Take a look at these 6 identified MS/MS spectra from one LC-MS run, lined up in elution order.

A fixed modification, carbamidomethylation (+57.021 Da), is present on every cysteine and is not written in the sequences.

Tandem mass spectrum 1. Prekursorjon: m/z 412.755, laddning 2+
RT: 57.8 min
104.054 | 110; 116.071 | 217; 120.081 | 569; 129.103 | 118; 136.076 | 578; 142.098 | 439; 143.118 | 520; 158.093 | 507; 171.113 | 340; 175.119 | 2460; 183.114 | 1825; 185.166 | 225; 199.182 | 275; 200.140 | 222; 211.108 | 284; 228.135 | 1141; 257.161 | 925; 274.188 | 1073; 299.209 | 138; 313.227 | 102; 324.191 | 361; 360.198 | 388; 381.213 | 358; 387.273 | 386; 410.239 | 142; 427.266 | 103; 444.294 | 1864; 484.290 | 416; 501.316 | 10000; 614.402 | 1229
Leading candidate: [Gln->pyro-Glu]-QVLGGIVR
Match confidence: 99%
Alternatives: none close
Labelled peaks:
104.054 | 110 "?"; 116.071 | 217 "?"; 120.081 | 569 "?"; 129.103 | 118 "?"; 136.076 | 578 "?"; 142.098 | 439 "?"; 143.118 | 520 "internal-LG-CO"; 158.093 | 507 "y1-NH3"; 171.113 | 340 "internal-LG"; 175.119 | 2460 "y1"; 183.114 | 1825 "a2"; 185.166 | 225 "?"; 199.182 | 275 "?"; 200.140 | 222 "?"; 211.108 | 284 "b2"; 228.135 | 1141 "internal-LGG"; 257.161 | 925 "y2-NH3"; 274.188 | 1073 "y2"; 299.209 | 138 "?"; 313.227 | 102 "?"; 324.191 | 361 "b3"; 360.198 | 388 "?"; 381.213 | 358 "b4"; 387.273 | 386 "y3"; 410.239 | 142 "?"; 427.266 | 103 "y4-NH3"; 444.294 | 1864 "y4"; 484.290 | 416 "y5-NH3"; 501.316 | 10000 "y5"; 614.402 | 1229 "y6"

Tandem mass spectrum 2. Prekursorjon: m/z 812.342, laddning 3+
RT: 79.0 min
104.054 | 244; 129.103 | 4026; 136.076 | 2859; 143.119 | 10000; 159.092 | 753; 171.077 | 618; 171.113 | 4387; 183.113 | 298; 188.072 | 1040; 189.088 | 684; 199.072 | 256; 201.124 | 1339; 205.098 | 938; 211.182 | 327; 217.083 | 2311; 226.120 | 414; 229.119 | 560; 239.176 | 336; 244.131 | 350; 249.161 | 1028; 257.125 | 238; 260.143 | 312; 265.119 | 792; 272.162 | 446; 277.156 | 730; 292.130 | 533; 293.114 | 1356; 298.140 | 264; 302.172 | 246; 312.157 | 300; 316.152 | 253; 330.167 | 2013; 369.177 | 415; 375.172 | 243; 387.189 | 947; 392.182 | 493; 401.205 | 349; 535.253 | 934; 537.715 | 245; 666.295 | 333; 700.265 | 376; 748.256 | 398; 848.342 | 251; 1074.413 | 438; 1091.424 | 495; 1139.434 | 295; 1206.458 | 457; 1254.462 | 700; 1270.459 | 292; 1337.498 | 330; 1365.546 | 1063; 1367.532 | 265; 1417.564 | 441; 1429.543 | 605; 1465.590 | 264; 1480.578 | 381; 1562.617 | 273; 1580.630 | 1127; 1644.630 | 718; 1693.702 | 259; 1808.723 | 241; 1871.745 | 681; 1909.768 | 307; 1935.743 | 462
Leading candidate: AVTDLYEVDM[Oxidation]RDDDDMKDSW
Match confidence: 85%
Alternatives: AVTDLYEVDMRDDDDM[Oxidation]KDSW, probability 5%
Positional isomers that this scan does not fully resolve.
Labelled peaks for the leading candidate:
104.054 | 244 "imm. M"; 129.103 | 4026 "?"; 136.076 | 2859 "imm. Y"; 143.119 | 10000 "a2"; 159.092 | 753 "imm. W"; 171.077 | 618 "?"; 171.113 | 4387 "b2"; 183.113 | 298 "internal-VT-H2O"; 188.072 | 1040 "?"; 189.088 | 684 "internal-TD-CO"; 199.072 | 256 "internal-TD-H2O"; 201.124 | 1339 "internal-VT"; 205.098 | 938 "y1"; 211.182 | 327 "?"; 217.083 | 2311 "internal-TD"; 226.120 | 414 "?"; 229.119 | 560 "internal-DL"; 239.176 | 336 "?"; 244.131 | 350 "internal-KD"; 249.161 | 1028 "internal-LY-CO"; 257.125 | 238 "?"; 260.143 | 312 "internal-MK"; 265.119 | 792 "internal-YE-CO"; 272.162 | 446 "b3"; 277.156 | 730 "internal-LY"; 292.130 | 533 "y2"; 293.114 | 1356 "internal-YE"; 298.140 | 264 "internal-VTD-H2O"; 302.172 | 246 "?"; 312.157 | 300 "internal-TDL-H2O"; 316.152 | 253 "internal-VTD"; 330.167 | 2013 "internal-TDL"; 369.177 | 415 "b4-H2O"; 375.172 | 243 "internal-DMK"; 387.189 | 947 "b4"; 392.182 | 493 "internal-DLY"; 401.205 | 349 "?"; 535.253 | 934 "y4"; 537.715 | 245 "?"; 666.295 | 333 "y5"; 700.265 | 376 "?"; 748.256 | 398 "?"; 848.342 | 251 "?"; 1074.413 | 438 "?"; 1091.424 | 495 "?"; 1139.434 | 295 "?"; 1206.458 | 457 "?"; 1254.462 | 700 "?"; 1270.459 | 292 "?"; 1337.498 | 330 "?"; 1365.546 | 1063 "y11-CH4SO"; 1367.532 | 265 "?"; 1417.564 | 441 "?"; 1429.543 | 605 "y11"; 1465.590 | 264 "?"; 1480.578 | 381 "y12-CH4SO"; 1562.617 | 273 "?"; 1580.630 | 1127 "?"; 1644.630 | 718 "?"; 1693.702 | 259 "?"; 1808.723 | 241 "?"; 1871.745 | 681 "y15-CH4SO"; 1909.768 | 307 "?"; 1935.743 | 462 "y15"

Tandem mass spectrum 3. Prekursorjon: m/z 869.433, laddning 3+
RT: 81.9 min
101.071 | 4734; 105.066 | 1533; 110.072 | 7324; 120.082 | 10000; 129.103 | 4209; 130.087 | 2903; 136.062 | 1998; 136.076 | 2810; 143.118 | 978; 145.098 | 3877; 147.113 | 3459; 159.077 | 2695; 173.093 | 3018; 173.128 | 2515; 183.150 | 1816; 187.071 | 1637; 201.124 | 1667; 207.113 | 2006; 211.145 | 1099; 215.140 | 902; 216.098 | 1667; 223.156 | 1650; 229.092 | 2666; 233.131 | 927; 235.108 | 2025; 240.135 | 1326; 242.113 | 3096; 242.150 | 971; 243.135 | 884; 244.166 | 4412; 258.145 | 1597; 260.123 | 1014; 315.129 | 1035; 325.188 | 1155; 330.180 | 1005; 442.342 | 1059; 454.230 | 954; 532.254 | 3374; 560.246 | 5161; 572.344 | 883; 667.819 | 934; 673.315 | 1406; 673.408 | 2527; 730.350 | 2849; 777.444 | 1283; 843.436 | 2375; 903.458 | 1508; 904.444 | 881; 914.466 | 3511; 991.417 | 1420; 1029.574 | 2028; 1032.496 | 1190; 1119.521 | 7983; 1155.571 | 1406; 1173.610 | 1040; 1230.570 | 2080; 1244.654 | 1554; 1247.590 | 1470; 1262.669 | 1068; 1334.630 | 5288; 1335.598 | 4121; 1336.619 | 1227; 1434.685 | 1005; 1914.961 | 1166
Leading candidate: TASYHIGIATGTVSQSEDDLRGAEK
Match confidence: 99%
Alternatives: none close
Labelled peaks:
101.071 | 4734 "imm. Q"; 105.066 | 1533 "?"; 110.072 | 7324 "imm. H"; 120.082 | 10000 "?"; 129.103 | 4209 "y1-H2O"; 130.087 | 2903 "y1-NH3"; 136.062 | 1998 "?"; 136.076 | 2810 "imm. Y"; 143.118 | 978 "?"; 145.098 | 3877 "a2"; 147.113 | 3459 "y1"; 159.077 | 2695 "internal-AS"; 173.093 | 3018 "b2"; 173.128 | 2515 "internal-TV-CO"; 183.150 | 1816 "?"; 187.071 | 1637 "?"; 201.124 | 1667 "internal-TV"; 207.113 | 2006 "?"; 211.145 | 1099 "?"; 215.140 | 902 "?"; 216.098 | 1667 "internal-SQ"; 223.156 | 1650 "?"; 229.092 | 2666 "?"; 233.131 | 927 "?"; 235.108 | 2025 "?"; 240.135 | 1326 "?"; 242.113 | 3096 "b3-H2O"; 242.150 | 971 "internal-GIA"; 243.135 | 884 "?"; 244.166 | 4412 "?"; 258.145 | 1597 "y2-H2O"; 260.123 | 1014 "b3"; 315.129 | 1035 "?"; 325.188 | 1155 "?"; 330.180 | 1005 "?"; 442.342 | 1059 "?"; 454.230 | 954 "?"; 532.254 | 3374 "a5"; 560.246 | 5161 "b5"; 572.344 | 883 "?"; 667.819 | 934 "y12 2+"; 673.315 | 1406 "?"; 673.408 | 2527 "y6"; 730.350 | 2849 "b7"; 777.444 | 1283 "?"; 843.436 | 2375 "b8"; 903.458 | 1508 "y8"; 904.444 | 881 "?"; 914.466 | 3511 "b9"; 991.417 | 1420 "?"; 1029.574 | 2028 "?"; 1032.496 | 1190 "y9"; 1119.521 | 7983 "y10"; 1155.571 | 1406 "b12-H2O"; 1173.610 | 1040 "b12"; 1230.570 | 2080 "b24 2+"; 1244.654 | 1554 "?"; 1247.590 | 1470 "y11"; 1262.669 | 1068 "?"; 1334.630 | 5288 "y12"; 1335.598 | 4121 "?"; 1336.619 | 1227 "?"; 1434.685 | 1005 "?"; 1914.961 | 1166 "?"

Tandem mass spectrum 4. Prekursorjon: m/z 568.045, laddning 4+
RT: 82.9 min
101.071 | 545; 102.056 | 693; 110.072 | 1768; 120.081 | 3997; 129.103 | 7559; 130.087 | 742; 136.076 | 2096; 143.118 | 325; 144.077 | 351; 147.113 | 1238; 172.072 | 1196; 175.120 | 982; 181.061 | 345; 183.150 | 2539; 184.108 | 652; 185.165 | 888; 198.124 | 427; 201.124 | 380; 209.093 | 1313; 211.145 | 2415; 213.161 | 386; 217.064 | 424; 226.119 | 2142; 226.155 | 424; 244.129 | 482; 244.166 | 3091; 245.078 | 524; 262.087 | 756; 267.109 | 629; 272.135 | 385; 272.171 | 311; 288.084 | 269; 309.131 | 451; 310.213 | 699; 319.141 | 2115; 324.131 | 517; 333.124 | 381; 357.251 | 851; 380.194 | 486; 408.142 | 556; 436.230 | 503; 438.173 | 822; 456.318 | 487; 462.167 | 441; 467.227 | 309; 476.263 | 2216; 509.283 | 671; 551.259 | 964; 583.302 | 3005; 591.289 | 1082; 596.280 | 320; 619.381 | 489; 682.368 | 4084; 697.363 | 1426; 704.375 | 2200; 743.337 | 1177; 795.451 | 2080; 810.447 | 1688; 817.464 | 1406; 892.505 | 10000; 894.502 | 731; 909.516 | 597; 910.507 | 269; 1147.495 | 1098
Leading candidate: M[Oxidation]NAEIGTKGDDVLVINGHEIK
Match confidence: 90%
Alternatives: none close
Labelled peaks:
101.071 | 545 "?"; 102.056 | 693 "imm. E"; 110.072 | 1768 "imm. H"; 120.081 | 3997 "?"; 129.103 | 7559 "y1-H2O"; 130.087 | 742 "y1-NH3"; 136.076 | 2096 "?"; 143.118 | 325 "?"; 144.077 | 351 "?"; 147.113 | 1238 "y1"; 172.072 | 1196 "?"; 175.120 | 982 "?"; 181.061 | 345 "?"; 183.150 | 2539 "?"; 184.108 | 652 "?"; 185.165 | 888 "?"; 198.124 | 427 "?"; 201.124 | 380 "?"; 209.093 | 1313 "?"; 211.145 | 2415 "?"; 213.161 | 386 "?"; 217.064 | 424 "?"; 226.119 | 2142 "?"; 226.155 | 424 "?"; 244.129 | 482 "?"; 244.166 | 3091 "?"; 245.078 | 524 "?"; 262.087 | 756 "b2"; 267.109 | 629 "?"; 272.135 | 385 "?"; 272.171 | 311 "?"; 288.084 | 269 "internal-GDD"; 309.131 | 451 "internal-NGH"; 310.213 | 699 "?"; 319.141 | 2115 "?"; 324.131 | 517 "internal-GHE"; 333.124 | 381 "b3"; 357.251 | 851 "?"; 380.194 | 486 "internal-HEI"; 408.142 | 556 "?"; 436.230 | 503 "?"; 438.173 | 822 "internal-NGHE"; 456.318 | 487 "?"; 462.167 | 441 "b4"; 467.227 | 309 "?"; 476.263 | 2216 "?"; 509.283 | 671 "?"; 551.259 | 964 "?"; 583.302 | 3005 "?"; 591.289 | 1082 "?"; 596.280 | 320 "?"; 619.381 | 489 "?"; 682.368 | 4084 "?"; 697.363 | 1426 "y6"; 704.375 | 2200 "?"; 743.337 | 1177 "?"; 795.451 | 2080 "?"; 810.447 | 1688 "y7"; 817.464 | 1406 "?"; 892.505 | 10000 "?"; 894.502 | 731 "?"; 909.516 | 597 "y8"; 910.507 | 269 "?"; 1147.495 | 1098 "?"

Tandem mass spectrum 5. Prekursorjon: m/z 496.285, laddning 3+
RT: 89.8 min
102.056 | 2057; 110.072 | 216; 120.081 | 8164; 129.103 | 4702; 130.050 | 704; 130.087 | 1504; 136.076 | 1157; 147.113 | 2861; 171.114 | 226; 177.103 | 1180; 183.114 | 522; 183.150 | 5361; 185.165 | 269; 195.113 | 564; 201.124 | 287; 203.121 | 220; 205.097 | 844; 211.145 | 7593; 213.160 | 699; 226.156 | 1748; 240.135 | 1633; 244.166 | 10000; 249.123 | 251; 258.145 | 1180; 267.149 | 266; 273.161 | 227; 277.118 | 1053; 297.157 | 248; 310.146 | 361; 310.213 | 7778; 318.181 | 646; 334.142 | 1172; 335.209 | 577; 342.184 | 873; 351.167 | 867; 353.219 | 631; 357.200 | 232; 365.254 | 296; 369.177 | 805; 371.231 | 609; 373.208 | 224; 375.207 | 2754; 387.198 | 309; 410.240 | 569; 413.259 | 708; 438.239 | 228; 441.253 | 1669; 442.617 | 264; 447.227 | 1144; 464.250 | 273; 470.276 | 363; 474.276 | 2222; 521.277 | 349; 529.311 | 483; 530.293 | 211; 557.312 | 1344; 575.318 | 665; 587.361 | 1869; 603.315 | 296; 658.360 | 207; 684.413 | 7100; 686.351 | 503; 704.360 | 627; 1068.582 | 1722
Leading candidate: EKLGFEVPLVMPK
Match confidence: 99%
Alternatives: none close
Labelled peaks:
102.056 | 2057 "a1"; 110.072 | 216 "?"; 120.081 | 8164 "imm. F"; 129.103 | 4702 "y1-H2O"; 130.050 | 704 "?"; 130.087 | 1504 "y1-NH3"; 136.076 | 1157 "?"; 147.113 | 2861 "y1"; 171.114 | 226 "internal-LG"; 177.103 | 1180 "internal-GF-CO"; 183.114 | 522 "?"; 183.150 | 5361 "internal-PL-CO"; 185.165 | 269 "internal-LV-CO"; 195.113 | 564 "?"; 201.124 | 287 "?"; 203.121 | 220 "?"; 205.097 | 844 "internal-GF"; 211.145 | 7593 "internal-PL"; 213.160 | 699 "internal-LV"; 226.156 | 1748 "y2-H2O"; 240.135 | 1633 "b2-H2O"; 244.166 | 10000 "y2"; 249.123 | 251 "internal-FE-CO"; 258.145 | 1180 "b2"; 267.149 | 266 "?"; 273.161 | 227 "?"; 277.118 | 1053 "internal-FE"; 297.157 | 248 "?"; 310.146 | 361 "?"; 310.213 | 7778 "internal-VPL"; 318.181 | 646 "internal-LGF"; 334.142 | 1172 "internal-GFE"; 335.209 | 577 "?"; 342.184 | 873 "?"; 351.167 | 867 "?"; 353.219 | 631 "b3-H2O"; 357.200 | 232 "?"; 365.254 | 296 "?"; 369.177 | 805 "?"; 371.231 | 609 "b3"; 373.208 | 224 "?"; 375.207 | 2754 "y3"; 387.198 | 309 "?"; 410.240 | 569 "b4-H2O"; 413.259 | 708 "?"; 438.239 | 228 "?"; 441.253 | 1669 "internal-PLVM"; 442.617 | 264 "?"; 447.227 | 1144 "internal-LGFE"; 464.250 | 273 "?"; 470.276 | 363 "?"; 474.276 | 2222 "y4"; 521.277 | 349 "?"; 529.311 | 483 "?"; 530.293 | 211 "y9 2+"; 557.312 | 1344 "b5-H2O"; 575.318 | 665 "b5"; 587.361 | 1869 "y5"; 603.315 | 296 "?"; 658.360 | 207 "?"; 684.413 | 7100 "y6"; 686.351 | 503 "b6-H2O"; 704.360 | 627 "b6"; 1068.582 | 1722 "?"

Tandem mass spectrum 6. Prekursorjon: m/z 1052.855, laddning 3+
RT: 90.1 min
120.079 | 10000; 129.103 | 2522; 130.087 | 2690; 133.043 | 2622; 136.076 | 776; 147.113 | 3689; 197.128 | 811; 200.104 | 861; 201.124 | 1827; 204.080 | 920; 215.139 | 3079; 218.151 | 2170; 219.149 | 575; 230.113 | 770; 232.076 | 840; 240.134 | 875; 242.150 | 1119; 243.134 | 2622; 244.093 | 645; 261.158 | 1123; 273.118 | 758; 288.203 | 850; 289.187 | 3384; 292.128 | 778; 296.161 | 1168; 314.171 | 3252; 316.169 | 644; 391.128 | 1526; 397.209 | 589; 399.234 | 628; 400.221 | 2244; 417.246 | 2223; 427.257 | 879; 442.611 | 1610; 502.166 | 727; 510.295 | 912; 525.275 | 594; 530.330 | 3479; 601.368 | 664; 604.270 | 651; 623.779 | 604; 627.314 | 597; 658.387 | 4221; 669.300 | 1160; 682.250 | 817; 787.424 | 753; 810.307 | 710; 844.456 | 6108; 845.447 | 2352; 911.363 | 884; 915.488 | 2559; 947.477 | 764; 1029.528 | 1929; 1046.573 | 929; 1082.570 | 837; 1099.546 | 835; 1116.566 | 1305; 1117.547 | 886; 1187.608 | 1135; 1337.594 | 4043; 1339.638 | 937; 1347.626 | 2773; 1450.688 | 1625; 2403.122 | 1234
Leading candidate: ELALTQYQM[Oxidation]GADIIFVCASNAGEGALQAAK
Match confidence: 99%
Alternatives: none close
Labelled peaks:
120.079 | 10000 "imm. F"; 129.103 | 2522 "y1-H2O"; 130.087 | 2690 "y1-NH3"; 133.043 | 2622 "imm. C(cam)"; 136.076 | 776 "imm. Y"; 147.113 | 3689 "y1"; 197.128 | 811 "?"; 200.104 | 861 "internal-QA"; 201.124 | 1827 "y2-NH3"; 204.080 | 920 "internal-CA-CO"; 215.139 | 3079 "a2"; 218.151 | 2170 "y2"; 219.149 | 575 "?"; 230.113 | 770 "internal-TQ"; 232.076 | 840 "internal-CA"; 240.134 | 875 "?"; 242.150 | 1119 "internal-LQ"; 243.134 | 2622 "b2"; 244.093 | 645 "internal-GAD"; 261.158 | 1123 "internal-IF"; 273.118 | 758 "internal-ASN"; 288.203 | 850 "?"; 289.187 | 3384 "y3"; 292.128 | 778 "internal-QY"; 296.161 | 1168 "b3-H2O"; 314.171 | 3252 "b3"; 316.169 | 644 "?"; 391.128 | 1526 "internal-M[Oxidation]GAD"; 397.209 | 589 "?"; 399.234 | 628 "y4-H2O"; 400.221 | 2244 "y4-NH3"; 417.246 | 2223 "y4"; 427.257 | 879 "b4"; 442.611 | 1610 "?"; 502.166 | 727 "?"; 510.295 | 912 "b5-H2O"; 525.275 | 594 "?"; 530.330 | 3479 "y5"; 601.368 | 664 "y6"; 604.270 | 651 "?"; 623.779 | 604 "?"; 627.314 | 597 "?"; 658.387 | 4221 "y7"; 669.300 | 1160 "?"; 682.250 | 817 "?"; 787.424 | 753 "y8"; 810.307 | 710 "?"; 844.456 | 6108 "y9"; 845.447 | 2352 "?"; 911.363 | 884 "?"; 915.488 | 2559 "y10"; 947.477 | 764 "b8"; 1029.528 | 1929 "y11"; 1046.573 | 929 "?"; 1082.570 | 837 "?"; 1099.546 | 835 "y12-NH3"; 1116.566 | 1305 "y12"; 1117.547 | 886 "?"; 1187.608 | 1135 "y13"; 1337.594 | 4043 "b12"; 1339.638 | 937 "?"; 1347.626 | 2773 "y14"; 1450.688 | 1625 "b13"; 2403.122 | 1234 "?"

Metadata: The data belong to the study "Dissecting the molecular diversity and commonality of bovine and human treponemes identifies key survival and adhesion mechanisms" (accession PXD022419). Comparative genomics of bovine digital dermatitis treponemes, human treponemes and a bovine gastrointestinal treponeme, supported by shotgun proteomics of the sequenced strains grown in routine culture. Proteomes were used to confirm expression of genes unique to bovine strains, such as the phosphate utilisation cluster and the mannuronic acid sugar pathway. Cell pellets lysed in SDS/DTT with heating and sonication, FASP digestion with trypsin, desalted; nanoLC on a 50 cm C18 column with a 90 min gradient; Q Exactive data-dependent top-10 HCD. The protease here was trypsin. Acquisition was done on Q Exactive.